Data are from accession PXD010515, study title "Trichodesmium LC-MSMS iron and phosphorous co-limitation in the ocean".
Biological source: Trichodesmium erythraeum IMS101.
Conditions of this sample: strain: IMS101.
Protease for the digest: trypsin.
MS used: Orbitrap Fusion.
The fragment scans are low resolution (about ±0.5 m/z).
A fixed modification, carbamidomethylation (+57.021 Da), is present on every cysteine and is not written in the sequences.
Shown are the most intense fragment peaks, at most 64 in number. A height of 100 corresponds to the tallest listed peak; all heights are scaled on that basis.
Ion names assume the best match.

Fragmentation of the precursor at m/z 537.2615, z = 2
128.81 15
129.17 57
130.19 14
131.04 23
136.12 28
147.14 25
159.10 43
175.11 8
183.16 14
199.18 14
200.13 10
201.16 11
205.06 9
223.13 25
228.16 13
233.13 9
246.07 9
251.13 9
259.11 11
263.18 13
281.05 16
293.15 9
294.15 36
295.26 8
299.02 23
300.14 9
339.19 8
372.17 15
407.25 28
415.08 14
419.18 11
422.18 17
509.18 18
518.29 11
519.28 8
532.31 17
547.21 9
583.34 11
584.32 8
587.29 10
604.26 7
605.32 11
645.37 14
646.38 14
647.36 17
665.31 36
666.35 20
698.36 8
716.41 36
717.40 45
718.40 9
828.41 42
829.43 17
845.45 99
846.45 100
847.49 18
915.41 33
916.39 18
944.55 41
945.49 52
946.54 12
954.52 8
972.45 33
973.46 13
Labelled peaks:
129.17	y1-H2O
131.04	a2
136.12	imm. Y
147.14	y1
159.10	b2
228.16	b3-H2O
246.07	b3
294.15	y2
407.25	y3
518.29	y4-H2O
647.36	y5-H2O
665.31	y5
666.35	y5 isotope
828.41	y6
829.43	y6 isotope
915.41	y7
916.39	y7 isotope
954.52	y8-H2O
972.45	y8
973.46	y8 isotope
Interpretation: TGSYEELFK (very strong)
Elemental formula: C49H72N10O17 | Calculated monoisotopic mass: 1072.5077 Da | Matched intensity: 38% | Bond coverage: 7 of 8 | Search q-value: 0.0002 | Protein's organism: Trichodesmium erythraeum | Order not shown by the fragments: none